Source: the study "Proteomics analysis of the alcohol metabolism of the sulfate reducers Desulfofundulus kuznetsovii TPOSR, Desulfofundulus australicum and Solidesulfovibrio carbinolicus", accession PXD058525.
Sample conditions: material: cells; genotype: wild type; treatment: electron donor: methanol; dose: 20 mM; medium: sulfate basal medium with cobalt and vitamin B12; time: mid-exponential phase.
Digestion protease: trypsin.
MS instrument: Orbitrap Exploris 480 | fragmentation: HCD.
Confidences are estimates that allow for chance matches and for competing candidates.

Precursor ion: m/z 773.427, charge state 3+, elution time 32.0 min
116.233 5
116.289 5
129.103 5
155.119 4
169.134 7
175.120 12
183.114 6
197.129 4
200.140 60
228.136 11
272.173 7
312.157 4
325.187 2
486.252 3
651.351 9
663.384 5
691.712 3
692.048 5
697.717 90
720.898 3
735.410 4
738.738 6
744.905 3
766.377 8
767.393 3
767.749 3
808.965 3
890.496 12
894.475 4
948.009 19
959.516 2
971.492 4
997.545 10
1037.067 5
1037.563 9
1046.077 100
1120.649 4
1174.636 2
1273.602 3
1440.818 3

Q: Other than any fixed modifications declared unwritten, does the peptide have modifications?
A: Nope.

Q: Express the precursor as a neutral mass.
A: The m/z less the proton mass (1.00728), all multiplied by 3, is 2317.259 Da.

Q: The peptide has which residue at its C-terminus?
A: R (arginine).

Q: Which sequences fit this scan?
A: NLPVDYKRPDILKDFITDR (very strong)

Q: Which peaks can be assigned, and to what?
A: 175.120: y1; 651.351: y5; 766.377: y6; 894.475: y7; 1120.649: y9; 808.965: y13^2+; 890.496: y14^2+; 948.009: y15^2+; 997.545: y16^2+; 1046.077: y17^2+; 697.717: y17^3+; 735.410: y18^3+; 228.136: b2; 325.187: b3; 1037.067: y17-H2O^2+; 1037.563: y17-NH3^2+; 200.140: a2; 767.749: parent-NH3^3+; 169.134: internal PV-CO; 197.129: internal PV; 312.157: internal PVD